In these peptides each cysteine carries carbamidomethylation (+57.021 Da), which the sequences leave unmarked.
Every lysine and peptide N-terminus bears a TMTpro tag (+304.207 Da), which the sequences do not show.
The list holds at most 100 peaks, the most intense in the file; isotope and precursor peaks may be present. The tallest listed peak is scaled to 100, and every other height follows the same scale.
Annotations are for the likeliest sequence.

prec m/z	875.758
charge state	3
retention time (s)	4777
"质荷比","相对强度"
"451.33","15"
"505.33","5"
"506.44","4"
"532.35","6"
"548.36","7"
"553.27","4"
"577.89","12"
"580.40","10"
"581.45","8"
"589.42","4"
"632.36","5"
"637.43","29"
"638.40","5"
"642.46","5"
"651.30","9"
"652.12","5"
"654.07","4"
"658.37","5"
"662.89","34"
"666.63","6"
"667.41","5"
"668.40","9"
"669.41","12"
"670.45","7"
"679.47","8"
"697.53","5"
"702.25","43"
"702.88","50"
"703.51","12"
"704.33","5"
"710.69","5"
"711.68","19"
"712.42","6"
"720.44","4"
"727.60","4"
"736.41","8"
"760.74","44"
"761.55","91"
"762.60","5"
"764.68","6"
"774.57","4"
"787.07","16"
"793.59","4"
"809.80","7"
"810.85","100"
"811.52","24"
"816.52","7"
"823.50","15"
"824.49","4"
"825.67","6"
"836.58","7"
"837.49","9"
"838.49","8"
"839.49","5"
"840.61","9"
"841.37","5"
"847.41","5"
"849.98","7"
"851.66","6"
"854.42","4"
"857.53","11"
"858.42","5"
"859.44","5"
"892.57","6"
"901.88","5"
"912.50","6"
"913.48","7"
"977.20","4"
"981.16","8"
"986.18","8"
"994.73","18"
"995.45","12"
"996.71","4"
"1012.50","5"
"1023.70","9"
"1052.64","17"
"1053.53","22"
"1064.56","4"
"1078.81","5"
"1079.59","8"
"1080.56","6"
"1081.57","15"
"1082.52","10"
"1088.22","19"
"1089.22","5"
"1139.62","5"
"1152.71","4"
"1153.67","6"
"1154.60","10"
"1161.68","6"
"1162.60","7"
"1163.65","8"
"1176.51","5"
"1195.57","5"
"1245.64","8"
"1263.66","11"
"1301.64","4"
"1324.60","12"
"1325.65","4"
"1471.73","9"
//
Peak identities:
y1	451.33
b2	532.35
y7^2	577.89
y2	580.40
y3	637.43
y3+i	638.40
y8^2	651.30
b9^2	662.89
b3	679.47
b4 or b10^2	736.41
b11^2	787.07
y11^2	816.52
y4	823.50
y4+i	824.49
a5	837.49
b13^2	901.88
b14-18^2	986.18
b15^2	1023.70
y6	1053.53
b7-17	1064.56
b7	1081.57
b7+i	1082.52
b16^2	1088.22
y7	1154.60
b8	1195.57
y8	1301.64
b9	1324.60
b9+i	1325.65
b10	1471.73
Suggested sequence: NIFGEESNEFTN(+0.98)DWGEK - strong
Elemental formula: C104[13C]14H171N23[15N]4O40; Bonds covered: 12 of 16; Protein: Inositol polyphosphate 1-phosphatase (INPP1, P49441); Location: 75-91; Order not fixed by the main ion series: N1-I2, G4-E6, N12-D13

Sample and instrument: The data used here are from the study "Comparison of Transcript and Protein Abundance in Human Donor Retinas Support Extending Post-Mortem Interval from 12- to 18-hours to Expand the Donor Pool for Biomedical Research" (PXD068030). Sample from Homo sapiens. Experimental condition: material: retina (macular punch inferior to fovea); mixed in multiplex: post-mortem interval 12 h and 18 h, 7 donors; fraction: high pH fraction 22% acetonitrile. Enzyme used for proteolysis: trypsin. Spectra were acquired by CID fragmentation; the instrument was Orbitrap Eclipse. The fragment scans are low resolution (about ±0.5 m/z).